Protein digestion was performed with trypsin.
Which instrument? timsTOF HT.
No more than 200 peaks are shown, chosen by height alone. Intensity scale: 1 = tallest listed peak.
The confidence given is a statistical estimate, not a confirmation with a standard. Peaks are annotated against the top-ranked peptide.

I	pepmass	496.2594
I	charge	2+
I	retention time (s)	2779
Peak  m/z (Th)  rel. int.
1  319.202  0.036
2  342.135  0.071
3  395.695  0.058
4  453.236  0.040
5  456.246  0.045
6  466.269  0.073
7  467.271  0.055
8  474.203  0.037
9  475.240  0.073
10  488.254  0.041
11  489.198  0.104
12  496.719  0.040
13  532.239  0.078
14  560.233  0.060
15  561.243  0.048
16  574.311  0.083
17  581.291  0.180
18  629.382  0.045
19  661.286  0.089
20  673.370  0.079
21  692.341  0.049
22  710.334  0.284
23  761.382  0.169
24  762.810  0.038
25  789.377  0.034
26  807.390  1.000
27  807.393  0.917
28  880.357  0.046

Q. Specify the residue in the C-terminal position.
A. Lysine, written K.

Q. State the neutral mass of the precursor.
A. It is 990.504 Da, since (m/z − 1.00728) × 2 gives that value.

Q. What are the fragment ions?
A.
| m/z | ion |
|---|---|
| 319.202 | y3+ |
| 466.269 | y4+ |
| 489.198 | PEDF internal |
| 560.233 | PEDFA internal |
| 581.291 | y5+ |
| 661.286 | PEDFAT internal |
| 710.334 | y6+ |
| 789.377 | y7-H2O+ |
| 807.390 | y7+ |

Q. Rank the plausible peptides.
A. AIPEDFATK
Est. probability: 99%
Other contenders: none

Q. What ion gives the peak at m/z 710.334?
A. m/z 710.334 is assigned as y6+, that is, the last 6 residues (EDFATK), charge 1+.

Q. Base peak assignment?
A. It is y7+ at m/z 807.390: the last 7 residues (PEDFATK), charge 1+.